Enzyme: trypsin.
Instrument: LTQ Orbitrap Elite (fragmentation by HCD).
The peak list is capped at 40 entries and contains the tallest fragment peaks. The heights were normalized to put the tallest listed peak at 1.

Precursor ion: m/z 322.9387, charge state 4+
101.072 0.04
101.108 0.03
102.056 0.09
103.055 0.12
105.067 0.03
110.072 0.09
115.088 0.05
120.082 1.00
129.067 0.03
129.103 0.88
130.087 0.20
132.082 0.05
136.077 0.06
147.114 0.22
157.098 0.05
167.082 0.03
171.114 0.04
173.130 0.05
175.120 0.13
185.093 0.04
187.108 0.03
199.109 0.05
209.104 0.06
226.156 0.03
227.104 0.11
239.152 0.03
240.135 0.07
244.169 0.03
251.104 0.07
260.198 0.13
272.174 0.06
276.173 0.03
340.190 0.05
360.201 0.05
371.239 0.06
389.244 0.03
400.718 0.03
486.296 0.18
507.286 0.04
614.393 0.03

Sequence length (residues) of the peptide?
Number of residues: 11.

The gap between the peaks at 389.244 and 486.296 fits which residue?
Delta = 97.052; match: proline (P) (residue mass 97.053).

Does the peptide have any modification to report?
No, nothing to report.

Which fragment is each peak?
imm(Q) 101.07, imm(K) 101.11, imm(E) 102.06, imm(F) 120.08, y1-H2O 129.10, y1-NH3 130.09, y1 147.11, internal PS-CO 157.10, internal PS-H2O 167.08, internal PS 185.09, internal PE-CO 199.11, internal KP 226.16, internal PE 227.10, y2 260.20, b2 276.17, internal PEL 340.19, y3 389.24, y4 486.30, y9++ 507.29, y5 614.39

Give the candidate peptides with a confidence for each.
{"FKPSSQKPELK": 0.99}

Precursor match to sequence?
The m/z calculates to 322.9369, so the error is +5.4 ppm.

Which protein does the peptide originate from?
Rab GDP dissociation inhibitor (GDI1, A0A1D8PFX8), residues 55 to 65.